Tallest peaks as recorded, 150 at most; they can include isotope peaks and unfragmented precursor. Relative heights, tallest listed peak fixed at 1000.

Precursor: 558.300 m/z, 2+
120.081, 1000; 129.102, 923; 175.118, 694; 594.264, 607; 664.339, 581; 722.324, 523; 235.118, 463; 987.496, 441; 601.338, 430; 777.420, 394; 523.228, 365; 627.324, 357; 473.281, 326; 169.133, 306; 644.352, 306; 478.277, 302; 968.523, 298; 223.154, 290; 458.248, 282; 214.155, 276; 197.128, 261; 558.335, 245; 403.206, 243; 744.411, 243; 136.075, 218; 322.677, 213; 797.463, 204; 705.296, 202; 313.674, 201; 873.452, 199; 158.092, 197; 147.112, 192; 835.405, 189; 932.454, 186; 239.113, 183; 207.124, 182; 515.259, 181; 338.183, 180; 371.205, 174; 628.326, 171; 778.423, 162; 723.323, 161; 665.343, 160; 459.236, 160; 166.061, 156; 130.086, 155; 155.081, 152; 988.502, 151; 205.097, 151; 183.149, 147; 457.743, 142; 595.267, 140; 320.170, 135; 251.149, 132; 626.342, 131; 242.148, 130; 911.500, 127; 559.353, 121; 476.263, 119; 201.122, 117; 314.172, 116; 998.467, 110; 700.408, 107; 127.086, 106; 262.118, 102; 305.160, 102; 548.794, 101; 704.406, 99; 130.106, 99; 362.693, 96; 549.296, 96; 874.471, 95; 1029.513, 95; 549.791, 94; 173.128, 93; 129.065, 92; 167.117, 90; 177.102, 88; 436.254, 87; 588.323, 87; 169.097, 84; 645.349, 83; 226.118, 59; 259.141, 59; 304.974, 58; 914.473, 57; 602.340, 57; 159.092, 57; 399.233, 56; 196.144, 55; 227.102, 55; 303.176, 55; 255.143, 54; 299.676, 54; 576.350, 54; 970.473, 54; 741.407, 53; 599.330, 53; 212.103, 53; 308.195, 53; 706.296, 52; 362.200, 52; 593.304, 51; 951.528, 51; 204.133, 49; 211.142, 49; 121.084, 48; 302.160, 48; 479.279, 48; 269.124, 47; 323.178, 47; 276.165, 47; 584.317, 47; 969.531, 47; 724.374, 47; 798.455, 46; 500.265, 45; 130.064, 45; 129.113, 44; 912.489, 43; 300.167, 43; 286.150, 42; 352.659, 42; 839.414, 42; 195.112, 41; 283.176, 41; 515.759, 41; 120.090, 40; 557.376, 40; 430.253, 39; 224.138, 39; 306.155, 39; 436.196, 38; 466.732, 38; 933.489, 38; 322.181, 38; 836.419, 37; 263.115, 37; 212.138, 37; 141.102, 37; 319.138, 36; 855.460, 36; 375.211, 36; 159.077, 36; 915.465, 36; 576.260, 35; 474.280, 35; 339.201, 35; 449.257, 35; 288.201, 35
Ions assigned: imm. F (120.081), imm. F isotope (121.084), imm. R (129.113), y_1-NH3 (158.092), y_1 (175.118), a_2 (177.102), b_2 (205.097), int. GGP (212.103), b_3 (262.118), int. GGGP (269.124), y_2-NH3 (286.150), y_2 (303.176), b_4 (319.138), y_7 2+ (399.233), y_4 (473.281), y_4 isotope (474.280), b_6 (515.259), p-NH3 2+ (549.791), y_5-NH3 (584.317), y_5 (601.338), y_5 isotope (602.340), y_6 (700.408), y_7 (797.463), y_9 (911.500), y_10 (968.523), y_10 isotope (969.531)
Rank 1: FGGGPVQGLQR - high, 99%
PTMs: none
Calculated mass: 1114.5883 Da
Backbone bonds with an ion: 9 of 10
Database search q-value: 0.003
Organism: Mus musculus
Precursor neutral mass: 1114.585 Da
Cleavage: one end was not made by the enzyme

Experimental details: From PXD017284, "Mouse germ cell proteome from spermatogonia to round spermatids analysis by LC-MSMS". This sample is of Mus musculus origin. Sample conditions: material: male germ cells; fraction: fraction 4. Digested with trypsin. Mass spectrometer: Q Exactive HF. Fragmentation method: HCD.